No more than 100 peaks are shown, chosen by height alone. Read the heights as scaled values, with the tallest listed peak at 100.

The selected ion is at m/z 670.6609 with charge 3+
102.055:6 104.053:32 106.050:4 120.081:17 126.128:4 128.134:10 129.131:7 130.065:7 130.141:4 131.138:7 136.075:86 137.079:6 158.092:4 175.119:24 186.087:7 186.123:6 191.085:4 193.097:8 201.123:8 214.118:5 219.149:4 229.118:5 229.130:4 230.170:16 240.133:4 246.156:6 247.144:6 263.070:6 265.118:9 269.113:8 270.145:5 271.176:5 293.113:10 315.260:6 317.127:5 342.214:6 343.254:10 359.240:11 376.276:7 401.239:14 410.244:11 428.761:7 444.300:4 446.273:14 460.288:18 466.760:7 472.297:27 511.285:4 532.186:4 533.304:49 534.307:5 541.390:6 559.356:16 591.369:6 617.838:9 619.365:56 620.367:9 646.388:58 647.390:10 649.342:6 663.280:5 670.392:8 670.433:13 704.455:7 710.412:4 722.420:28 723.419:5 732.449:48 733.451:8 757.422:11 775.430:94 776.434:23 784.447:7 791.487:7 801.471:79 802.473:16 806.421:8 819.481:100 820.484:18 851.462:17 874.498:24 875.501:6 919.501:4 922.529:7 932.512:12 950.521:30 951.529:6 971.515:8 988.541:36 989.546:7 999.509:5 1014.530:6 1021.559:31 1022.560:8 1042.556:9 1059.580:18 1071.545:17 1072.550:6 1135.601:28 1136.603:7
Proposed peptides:
1. M[Oxidation]DTWLYLGYEYVTALR: 99%
Mods: oxidation on M1
Chemical formula: C94H136N20O27S
Error: +0.2 ppm
Matched intensity: 22%
Backbone bonds with an ion: 10 of 15
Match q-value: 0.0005
From protein: Serotransferrin (TF, A0ABI7XZV6)
Residues: 333-348
Taxon: Felis catus
Precursor neutral mass: 2008.961 Da
What each peak is:
136.075 Y immonium
104.053 M immonium
722.420 y6
175.119 y1
460.288 y4
1071.545 y9
851.462 y7
559.356 y5
359.240 y3
128.134 reporter ion
129.131 reporter ion
131.138 reporter ion
1014.530 y8
102.055 E immonium
137.079 Y immonium isotope
263.070 b2
342.214 y3-NH3
1072.550 y9 isotope
663.280 b5
723.419 y6 isotope
271.176 y2-NH3
130.141 reporter ion
158.092 y1-NH3
126.128 reporter ion
532.186 b4-H2O

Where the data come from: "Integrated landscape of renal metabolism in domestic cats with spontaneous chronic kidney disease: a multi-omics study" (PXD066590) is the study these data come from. Source organism: Felis catus. Sample details: material: kidney medulla. Digest: trypsin. MS instrument: Orbitrap Fusion Lumos.